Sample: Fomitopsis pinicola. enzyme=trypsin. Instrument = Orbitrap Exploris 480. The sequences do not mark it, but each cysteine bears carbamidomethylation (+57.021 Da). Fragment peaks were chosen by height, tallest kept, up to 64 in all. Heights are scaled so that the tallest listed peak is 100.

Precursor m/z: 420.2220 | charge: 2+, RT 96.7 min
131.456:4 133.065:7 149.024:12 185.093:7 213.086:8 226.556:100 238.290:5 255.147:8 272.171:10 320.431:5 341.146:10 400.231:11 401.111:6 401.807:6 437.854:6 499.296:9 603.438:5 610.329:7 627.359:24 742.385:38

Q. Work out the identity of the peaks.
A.
mz,ion
272.17,y2 +PR
499.30,y4 +IN
627.36,y5 +Q
213.09,b2 +DP
341.15,b3 +Q
255.15,y2-NH3
610.33,y5-NH3
185.09,a2

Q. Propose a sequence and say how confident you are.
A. DPQINPR
Confidence: very likely